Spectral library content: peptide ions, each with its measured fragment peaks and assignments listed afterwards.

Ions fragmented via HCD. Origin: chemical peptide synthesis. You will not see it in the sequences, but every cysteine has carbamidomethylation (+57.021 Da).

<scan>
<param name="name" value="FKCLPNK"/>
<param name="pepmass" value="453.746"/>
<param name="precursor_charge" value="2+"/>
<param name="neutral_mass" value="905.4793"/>
<moz>120.081 129.102 130.086 136.076 147.113 175.118 205.943 212.103 231.148 246.127 259.145 259.943 261.155 272.169 274.120 276.170 323.170 340.196 341.183 358.208 358.685 363.189 369.222 371.699 375.848 380.213 412.952 418.193 425.716 430.212 436.197 444.240 444.733 445.236 446.483 447.210 471.294 501.296 505.263 521.289 546.203 549.282 582.533 613.314 614.301 631.322 646.339 685.791 742.393 743.350 757.348 759.417 760.397 761.370 770.397 778.382 822.738</moz>
<RelativeIntensity>19 100 5 1 13 3 2 4 6 3 3 1 3 3 5 21 3 5 7 46 2 2 2 7 2 27 2 2 2 6 9 2 5 10 2 2 10 2 1 2 1 12 2 3 6 98 2 2 2 2 2 11 7 4 2 2 2</RelativeIntensity>
<ann>"Imm-F" "y(1)-H2O" "y(1)-NH3" "" "y(1)" "" "" "int PN" "" "int CL-CO" "b(2)-NH3" "" "y(2)" "" "int CL" "b(2)" "" "y(3)-H2O" "y(3)-NH3" "y(3)" "" "" "" "y(6)-NH3²⁺" "" "y(6)²⁺" "" "b(3)-H2O" "" "" "b(3)" "" "" "parent-NH3²⁺" "" "" "y(4)" "" "" "a(4)" "" "b(4)" "" "" "y(5)-NH3" "y(5)" "b(5)" "" "y(6)-NH3" "b(6)-NH3" "" "y(6)" "" "" "" "" ""</ann>
</scan>
Probability correct: 99%

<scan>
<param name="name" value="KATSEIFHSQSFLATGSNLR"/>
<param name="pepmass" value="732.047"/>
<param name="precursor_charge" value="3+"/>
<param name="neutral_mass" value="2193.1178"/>
<moz>110.071 120.081 129.102 136.076 147.113 173.129 175.118 200.139 244.164 457.739 501.255 546.300 556.277 565.285 591.287 599.798 600.290 608.797 609.298 630.332 647.347 659.333 659.831 668.330 668.834 673.331 675.372 676.333 682.339 682.832 695.333 700.354 703.373 704.339 709.360 714.359 718.384 720.379 720.696 723.372 726.036 726.376 738.875 774.895 777.410 782.887 831.467 898.435 899.445 914.470 947.459 964.032 978.536 988.986 989.486 998.008 998.502 1024.511 1033.524 1065.569 1193.618 1280.670 1281.690 1417.686</moz>
<RelativeIntensity>30 25 100 13 17 9 10 12 10 15 10 27 12 14 9 22 17 17 20 14 56 12 13 11 13 24 32 32 16 9 10 19 12 29 16 16 98 12 11 12 17 30 18 10 14 10 54 15 17 14 10 9 24 12 17 25 39 14 27 38 23 26 20 11</RelativeIntensity>
<ann>"Imm-H" "Imm-F" "" "" "" "" "y(1)" "b(2)" "" "b(8)²⁺" "b(9)²⁺" "y(5)" "b(10)-H2O²⁺" "b(10)²⁺" "" "b(11)-H2O²⁺" "b(11)-NH3²⁺" "b(11)²⁺" "b(11)²⁺ 13C" "" "y(6)" "" "" "" "" "b(12)-H2O²⁺" "" "" "b(12)²⁺" "" "" "y(13)-H2O²⁺" "" "" "y(13)²⁺" "" "y(7)" "" "" "" "parent-H2O³⁺" "parent-NH3³⁺" "b(13)²⁺" "" "b(7)" "y(14)²⁺" "y(8)" "" "" "b(8)" "y(17)²⁺" "" "y(9)" "y(18)-H2O²⁺" "y(18)-NH3²⁺" "y(18)²⁺" "y(18)²⁺ 13C" "y(19)-H2O²⁺" "y(19)²⁺" "y(10)" "y(11)" "y(12)" "" ""</ann>
</scan>
Probability correct: 99%

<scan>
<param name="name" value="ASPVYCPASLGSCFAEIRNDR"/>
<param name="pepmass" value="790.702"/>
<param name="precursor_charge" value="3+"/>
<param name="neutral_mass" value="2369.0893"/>
<moz>120.080 129.102 131.082 136.075 159.076 169.133 175.118 181.097 197.128 214.155 238.118 256.128 266.150 284.159 324.100 327.202 337.187 355.197 357.158 360.190 377.219 429.212 490.264 492.229 500.250 518.260 520.221 564.941 618.282 660.286 662.805 673.372 678.288 719.349 738.013 762.862 767.029 781.390 781.876 782.368 784.709 785.025 785.379 798.384 837.906 838.401 846.908 881.414 917.917 918.414 926.924 999.943 1008.455 1019.463 1057.988 1106.520 1518.694</moz>
<RelativeIntensity>1 2 2 3 3 21 8 3 18 1 9 4 1 1 4 5 1 6 1 8 2 1 1 4 2 4 7 3 3 2 5 1 4 3 44 5 2 1 1 1 2 3 2 5 2 4 100 1 1 4 50 1 70 1 9 11 2</RelativeIntensity>
<ann>"Imm-F" "" "a(2)" "Imm-Y" "b(2)" "int PV-CO" "y(1)" "" "int PV" "" "b(3)-H2O" "b(3)" "int SPV-H2O" "int SPV" "int YC" "a(4)" "y(5)²⁺" "b(4)" "" "int PVY" "" "" "a(5)" "" "b(5)-H2O" "b(5)" "int PVYC" "" "" "b(6)-H2O" "y(11)²⁺" "y(5)" "b(6)" "y(12)²⁺" "y(19)³⁺" "y(13)²⁺" "" "" "" "" "" "parent-NH3³⁺" "" "y(14)²⁺" "y(15)-H2O²⁺" "y(15)-NH3²⁺" "y(15)²⁺" "" "y(16)-H2O²⁺" "y(16)-NH3²⁺" "y(16)²⁺" "y(17)-NH3²⁺" "y(17)²⁺" "" "y(18)²⁺" "y(19)²⁺" ""</ann>
</scan>
Probability correct: 99%

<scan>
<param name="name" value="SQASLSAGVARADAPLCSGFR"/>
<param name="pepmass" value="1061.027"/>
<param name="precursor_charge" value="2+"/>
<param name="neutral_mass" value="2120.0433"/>
<moz>105.066 112.087 115.086 120.080 129.102 133.043 158.092 175.119 181.060 199.070 201.124 211.118 216.098 254.149 269.122 287.134 305.160 339.130 356.155 371.175 374.167 379.210 398.205 424.164 441.244 449.213 466.242 469.240 609.245 626.266 738.875 819.382 836.405 889.434 890.418 907.443 953.977 999.531 1015.522 1022.467 1028.544 1037.515 1040.026 1043.504 1046.025 1052.019 1052.527 1093.496 1094.517 1116.612 1142.628 1214.608 1232.585 1285.636 1303.614 1402.696 1459.705 1467.792 1530.758 1531.728 1574.778 1617.769 1817.897 1918.934</moz>
<RelativeIntensity>11 5 4 8 6 5 7 34 7 5 4 4 63 4 4 29 4 4 22 6 14 6 5 4 4 5 10 8 6 5 4 6 17 6 7 100 5 4 9 9 7 4 5 4 9 13 26 12 7 4 13 68 4 7 12 4 10 7 6 4 5 11 4 5</RelativeIntensity>
<ann>"" "Imm-R-NH3" "" "Imm-F" "" "Imm-C(cam)" "y(1)-NH3" "y(1)" "" "b(2)-NH3" "int SL" "" "b(2)" "" "b(3)-H2O" "b(3)" "y(2)-NH3" "" "b(4)-H2O" "int PLC" "b(4)" "y(3)" "" "" "" "y(4)-NH3" "y(4)" "b(5)-H2O" "y(5)-NH3" "y(5)" "y(14)²⁺" "y(7)-NH3" "y(7)" "y(8)-H2O" "y(8)-NH3" "y(8)" "" "" "" "y(9)" "b(11)" "" "" "" "" "parent-H2O²⁺" "parent-H2O²⁺ 13C" "y(10)" "" "" "" "b(13)" "y(11)-NH3" "b(14)" "y(12)-NH3" "y(13)-NH3" "y(14)-NH3" "" "y(15)-NH3" "" "" "y(16)-NH3" "y(18)-NH3" ""</ann>
</scan>
Probability correct: 99%